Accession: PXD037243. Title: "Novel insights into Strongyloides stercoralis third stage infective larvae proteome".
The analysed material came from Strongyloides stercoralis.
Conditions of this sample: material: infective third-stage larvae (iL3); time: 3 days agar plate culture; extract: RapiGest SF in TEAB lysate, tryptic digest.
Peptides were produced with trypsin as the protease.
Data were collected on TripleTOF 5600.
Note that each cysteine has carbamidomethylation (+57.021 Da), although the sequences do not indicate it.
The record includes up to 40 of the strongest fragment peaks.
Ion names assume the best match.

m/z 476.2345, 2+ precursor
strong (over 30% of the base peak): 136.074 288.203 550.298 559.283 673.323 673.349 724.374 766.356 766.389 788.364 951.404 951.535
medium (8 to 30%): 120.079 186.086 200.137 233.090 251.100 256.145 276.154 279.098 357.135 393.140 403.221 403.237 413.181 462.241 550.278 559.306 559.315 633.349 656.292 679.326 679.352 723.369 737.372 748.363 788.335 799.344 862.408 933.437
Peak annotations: {"y2": 288.203, "y3": 403.237, "y4": 550.298, "y5": 679.352, "b2": 186.086, "y6-H2O": 748.363, "y7-H2O": 862.408, "imm F": 120.079}
Suggested sequence: ANSEFDLR
Assignment confidence: 0.99
PTMs: none
Chemical formula: C40H62N12O15
Calculated mass: 950.4458 Da
Precursor error: +9.1 ppm
Intensity explained: 20%
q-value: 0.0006
Neutral mass: 950.454 Da